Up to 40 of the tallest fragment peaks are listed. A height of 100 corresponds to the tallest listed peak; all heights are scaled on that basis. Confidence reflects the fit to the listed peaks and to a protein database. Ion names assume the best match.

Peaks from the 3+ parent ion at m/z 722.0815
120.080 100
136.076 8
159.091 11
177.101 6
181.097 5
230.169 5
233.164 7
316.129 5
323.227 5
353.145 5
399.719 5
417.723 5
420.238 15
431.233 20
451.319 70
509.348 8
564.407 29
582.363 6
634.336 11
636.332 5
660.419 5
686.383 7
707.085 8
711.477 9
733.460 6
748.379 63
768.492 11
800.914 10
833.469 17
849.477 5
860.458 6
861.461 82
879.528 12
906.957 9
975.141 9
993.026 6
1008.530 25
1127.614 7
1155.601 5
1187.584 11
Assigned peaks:
451.319  y1 +K[+304.2071]
564.407  y2 +L
711.477  y3 +F
768.492  y4 +G
420.238  b1 +[+304.2071]-D
634.336  b3 +VD
748.379  b4 +N
861.461  b5 +L
1008.530  b6 +F
1155.601  b7 +F
879.528  y5-NH3
833.469  a5
120.080  imm. F
Suggested sequence: [+304.2071]-DVDNLFFLQGFLK[+304.2071]
Conf.: 0.99
Modified residues: a TMTpro tag on the N-terminus and a TMTpro tag on K13 | Calculated mass: 2163.2225 Da | Mass error: +0.1 ppm | Cleavages seen: 10 of 12 | Protein: DENN domain-containing protein 4B (DENND4B, O75064) | Residues: 598-610 | Measured neutral mass: 2163.223 Da | Stretches of unproven order: V2-D3, L8-Q9

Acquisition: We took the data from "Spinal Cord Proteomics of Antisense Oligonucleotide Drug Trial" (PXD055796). Sample species: Homo sapiens. Experimental condition: run type: fraction series; material: spinal cord tissue; extract: high-pH reversed-phase peptide fraction; fraction: 28. Enzyme: trypsin. MS2 spectra: HCD, acquired on Orbitrap Astral.